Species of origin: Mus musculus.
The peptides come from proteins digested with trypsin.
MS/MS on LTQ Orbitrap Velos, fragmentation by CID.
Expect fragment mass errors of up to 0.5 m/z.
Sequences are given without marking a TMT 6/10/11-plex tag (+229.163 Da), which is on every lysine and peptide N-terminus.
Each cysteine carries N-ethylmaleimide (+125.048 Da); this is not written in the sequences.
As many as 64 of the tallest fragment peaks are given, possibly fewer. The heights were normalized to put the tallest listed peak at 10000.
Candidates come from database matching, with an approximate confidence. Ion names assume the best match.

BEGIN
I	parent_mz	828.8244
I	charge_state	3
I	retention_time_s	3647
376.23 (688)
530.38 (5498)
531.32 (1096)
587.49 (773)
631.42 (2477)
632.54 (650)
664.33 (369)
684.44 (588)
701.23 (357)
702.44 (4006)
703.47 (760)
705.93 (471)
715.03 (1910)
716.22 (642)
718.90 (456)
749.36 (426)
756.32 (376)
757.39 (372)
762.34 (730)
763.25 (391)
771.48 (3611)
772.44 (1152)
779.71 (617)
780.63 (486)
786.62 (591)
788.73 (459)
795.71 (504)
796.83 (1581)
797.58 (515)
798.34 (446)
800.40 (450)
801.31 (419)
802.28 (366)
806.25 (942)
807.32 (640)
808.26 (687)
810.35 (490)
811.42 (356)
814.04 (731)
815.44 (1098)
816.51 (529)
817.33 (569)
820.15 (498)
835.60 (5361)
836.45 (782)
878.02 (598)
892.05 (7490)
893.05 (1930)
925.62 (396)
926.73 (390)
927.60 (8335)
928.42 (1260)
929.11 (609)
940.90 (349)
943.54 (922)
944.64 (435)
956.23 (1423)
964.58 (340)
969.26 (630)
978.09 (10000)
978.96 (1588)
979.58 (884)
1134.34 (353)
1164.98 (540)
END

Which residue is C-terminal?
K, lysine.

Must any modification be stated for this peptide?
No modification to report.

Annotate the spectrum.
| m/z | ion |
|---|---|
| 978.09 | b13++ |
| 927.60 | b12++ |
| 892.05 | b11++ |
| 530.38 | y3 |
| 835.60 | b10++ |
| 702.44 | y5 |
| 771.48 | b9++ |
| 631.42 | y4 |
| 715.03 | b8++ |
| 815.44 | y6 |
| 531.32 | y3 M+1 |
| 943.54 | y7 |
| 587.49 | b1 |
| 703.47 | y5 M+1 |
| 376.23 | y1 |
| 632.54 | y4 M+1 |
| 816.51 | y6 M+1 |
| 944.64 | y7 M+1 |
| 925.62 | y7-H2O |

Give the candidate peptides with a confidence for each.
#1 KPLTSNCTIQIATPGK (99%)

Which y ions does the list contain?
y1, y3, y4, y5, y6 and y7.

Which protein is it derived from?
WD repeat-containing protein 43 (Wdr43, Q6ZQL4), residues 308 to 323.